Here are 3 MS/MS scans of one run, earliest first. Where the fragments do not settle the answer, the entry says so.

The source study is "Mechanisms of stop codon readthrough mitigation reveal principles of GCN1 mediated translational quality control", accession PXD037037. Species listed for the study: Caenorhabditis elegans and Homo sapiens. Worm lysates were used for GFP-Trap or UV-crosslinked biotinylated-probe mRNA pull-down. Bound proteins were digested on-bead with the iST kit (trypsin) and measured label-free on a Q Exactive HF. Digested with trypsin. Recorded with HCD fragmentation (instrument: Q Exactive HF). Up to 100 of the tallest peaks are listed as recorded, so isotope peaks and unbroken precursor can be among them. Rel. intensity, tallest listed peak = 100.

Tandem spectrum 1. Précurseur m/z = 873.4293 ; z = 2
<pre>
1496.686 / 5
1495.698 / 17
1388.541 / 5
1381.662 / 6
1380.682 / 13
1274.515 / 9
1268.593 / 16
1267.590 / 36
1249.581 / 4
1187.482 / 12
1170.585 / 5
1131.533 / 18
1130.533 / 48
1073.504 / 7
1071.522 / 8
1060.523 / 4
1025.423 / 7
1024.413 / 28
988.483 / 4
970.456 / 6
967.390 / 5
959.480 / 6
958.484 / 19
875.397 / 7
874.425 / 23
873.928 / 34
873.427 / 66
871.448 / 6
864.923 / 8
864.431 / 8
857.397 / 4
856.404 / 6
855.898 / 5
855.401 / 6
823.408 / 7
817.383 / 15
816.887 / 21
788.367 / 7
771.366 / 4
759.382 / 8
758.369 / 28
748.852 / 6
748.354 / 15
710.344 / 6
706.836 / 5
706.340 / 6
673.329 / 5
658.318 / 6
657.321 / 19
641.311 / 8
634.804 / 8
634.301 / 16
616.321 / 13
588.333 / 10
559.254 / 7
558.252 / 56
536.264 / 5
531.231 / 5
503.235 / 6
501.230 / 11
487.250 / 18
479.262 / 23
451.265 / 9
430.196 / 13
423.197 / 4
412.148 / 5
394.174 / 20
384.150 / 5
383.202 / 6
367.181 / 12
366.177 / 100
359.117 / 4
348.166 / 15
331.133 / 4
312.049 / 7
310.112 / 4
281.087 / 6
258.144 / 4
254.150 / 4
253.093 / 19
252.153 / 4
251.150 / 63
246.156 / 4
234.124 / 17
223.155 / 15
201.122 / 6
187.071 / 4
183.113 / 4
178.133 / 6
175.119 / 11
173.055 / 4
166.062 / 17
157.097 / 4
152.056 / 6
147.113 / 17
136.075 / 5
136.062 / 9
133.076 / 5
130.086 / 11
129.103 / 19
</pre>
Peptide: LHDLHGDSITVGAD(-h2o)GEK (confidence 55%); else LHDLHGDSITVGADGE(-h2o)K (confidence 30%)
Neutral mass: 1744.844 Da
Fragment matches, assuming the first:
129.103,y1-H2O
130.086,y1-NH3
147.113,y1
157.097,internal VG
173.055,internal GD
183.113,internal SI-H2O
187.071,internal GE
201.122,internal SI
223.155,a2
251.150,b2
252.153,b2 iso1
253.093,internal HD
258.144,y2-H2O
310.112,internal HGD
348.166,b3-H2O
366.177,b3
367.181,b3 iso1
423.197,internal DLHG
430.196,y4
451.265,a4
479.262,b4
501.230,y5
503.235,internal HDLH
536.264,b10-H2O^2
558.252,y6
559.254,y6 iso1
616.321,b5
634.301,y13^2
634.804,y13^2 iso1
657.321,y7
658.318,y7 iso1
748.354,y15^2
748.852,y15^2 iso1
758.369,y8
788.367,b7
816.887,y16^2
817.383,y16^2 iso1
857.397,b8-H2O
871.448,y9
873.427,parent^2
873.928,parent^2 iso1
874.425,parent^2 iso2
875.397,b8
958.484,y10
959.480,y10 iso1
988.483,b9
1071.522,b10-H2O
1073.504,y11
1130.533,y12
1131.533,y12 iso1
1170.585,b11-H2O
1249.581,y13-H2O
1267.590,y13
1268.593,y13 iso1
1380.682,y14
1495.698,y15

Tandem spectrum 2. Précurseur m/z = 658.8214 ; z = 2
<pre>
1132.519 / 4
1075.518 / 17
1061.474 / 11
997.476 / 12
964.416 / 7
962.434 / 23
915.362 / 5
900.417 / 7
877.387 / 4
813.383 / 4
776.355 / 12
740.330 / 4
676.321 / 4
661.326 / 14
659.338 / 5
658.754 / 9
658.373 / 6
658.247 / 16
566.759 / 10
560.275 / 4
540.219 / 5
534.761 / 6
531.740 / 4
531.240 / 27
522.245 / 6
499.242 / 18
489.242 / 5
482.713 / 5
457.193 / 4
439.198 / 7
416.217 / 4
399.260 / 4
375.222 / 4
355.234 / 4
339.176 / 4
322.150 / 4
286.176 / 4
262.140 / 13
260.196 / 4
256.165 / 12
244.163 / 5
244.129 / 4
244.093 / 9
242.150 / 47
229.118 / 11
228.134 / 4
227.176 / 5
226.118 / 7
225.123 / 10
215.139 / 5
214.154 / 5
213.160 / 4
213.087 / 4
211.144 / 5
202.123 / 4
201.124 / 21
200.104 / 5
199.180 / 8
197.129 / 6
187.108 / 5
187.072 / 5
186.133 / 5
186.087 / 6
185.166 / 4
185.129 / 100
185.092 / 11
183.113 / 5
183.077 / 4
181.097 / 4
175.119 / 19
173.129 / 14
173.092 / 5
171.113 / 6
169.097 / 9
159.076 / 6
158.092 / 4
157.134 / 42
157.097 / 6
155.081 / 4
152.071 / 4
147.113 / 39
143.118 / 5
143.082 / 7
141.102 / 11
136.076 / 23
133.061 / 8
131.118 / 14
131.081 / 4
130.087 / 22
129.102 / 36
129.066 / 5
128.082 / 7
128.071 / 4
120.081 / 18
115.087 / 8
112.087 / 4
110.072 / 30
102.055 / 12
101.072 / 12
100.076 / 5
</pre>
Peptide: LAAPSHW(diox)M(ox)LDK (confidence 90%)
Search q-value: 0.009
Neutral mass: 1315.628 Da
Residues whose order the peaks leave open: L1-A2, W7-M8
Fragment matches:
110.072,H immonium
129.102,y1-H2O
130.087,y1-NH3
147.113,y1
157.134,a2
185.129,b2
186.133,b2 iso1
244.129,y2-H2O
256.165,b3
262.140,y2
322.150,internal PSH
375.222,y3
439.198,y6^2
482.713,y7^2
499.242,y8-CH4SO^2
531.240,y8^2
531.740,y8^2 iso1
534.761,y9-CH4SO^2
540.219,internal PSHW(diox)
566.759,y9^2
740.330,y5
877.387,y6
900.417,y7-CH4SO
964.416,y7
997.476,y8-CH4SO
1061.474,y8
1132.519,y9

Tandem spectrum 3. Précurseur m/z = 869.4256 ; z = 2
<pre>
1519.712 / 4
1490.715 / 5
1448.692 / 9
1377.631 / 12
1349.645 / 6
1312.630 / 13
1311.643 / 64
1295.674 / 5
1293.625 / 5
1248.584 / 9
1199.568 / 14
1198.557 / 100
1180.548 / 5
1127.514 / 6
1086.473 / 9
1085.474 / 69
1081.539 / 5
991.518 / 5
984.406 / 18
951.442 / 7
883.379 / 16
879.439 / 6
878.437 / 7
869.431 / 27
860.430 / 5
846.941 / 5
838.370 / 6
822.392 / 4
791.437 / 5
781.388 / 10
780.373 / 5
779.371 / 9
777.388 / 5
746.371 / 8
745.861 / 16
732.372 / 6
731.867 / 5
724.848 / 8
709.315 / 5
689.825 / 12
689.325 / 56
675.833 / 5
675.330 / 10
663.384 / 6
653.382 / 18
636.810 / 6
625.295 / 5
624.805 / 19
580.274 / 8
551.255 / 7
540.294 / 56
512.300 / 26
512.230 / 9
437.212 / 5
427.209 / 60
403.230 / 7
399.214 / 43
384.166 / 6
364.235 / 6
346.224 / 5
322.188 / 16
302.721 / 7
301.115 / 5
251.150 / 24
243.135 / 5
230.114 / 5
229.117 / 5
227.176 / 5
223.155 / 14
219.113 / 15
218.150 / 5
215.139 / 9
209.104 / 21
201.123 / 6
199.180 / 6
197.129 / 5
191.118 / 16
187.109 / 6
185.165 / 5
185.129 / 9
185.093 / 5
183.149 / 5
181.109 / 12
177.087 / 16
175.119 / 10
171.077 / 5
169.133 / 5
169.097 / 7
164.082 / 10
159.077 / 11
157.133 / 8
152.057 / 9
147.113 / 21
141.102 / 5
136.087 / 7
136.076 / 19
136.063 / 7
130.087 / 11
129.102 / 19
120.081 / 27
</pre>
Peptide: AFAHLITTGAQDELASA and a sodium ion in place of a proton (+21.982 Da), position not fixed by the fragments (confidence 90%)
Neutral mass: 1736.837 Da
Fragment matches:
120.081,F immonium
157.133,internal LA-CO
159.077,y2-H2O
177.087,y2
181.109,internal AH-CO
185.129,internal LA
191.118,a2
197.129,internal IT-H2O
199.180,internal LI-CO
209.104,internal AH
215.139,internal IT
219.113,b2
223.155,internal HL-CO
227.176,internal LI
230.114,y3-H2O
251.150,internal HL
322.188,internal AHL
364.235,internal HLI
399.214,a4
427.209,b4
512.230,y5
512.300,a5
540.294,b5
653.382,b6
689.325,b13^2
689.825,b13^2 iso1
724.848,y14^2
745.861,b14^2
781.388,b15^2
860.430,parent-H2O^2
869.431,parent^2
883.379,y9
984.406,y10
1085.474,y11
1086.473,y11 iso1
1180.548,y12-H2O
1198.557,y12
1199.568,y12 iso1
1293.625,y13-H2O
1311.643,y13
1349.645,a13
1377.631,b13
1448.692,y14
1490.715,b14
1519.712,y15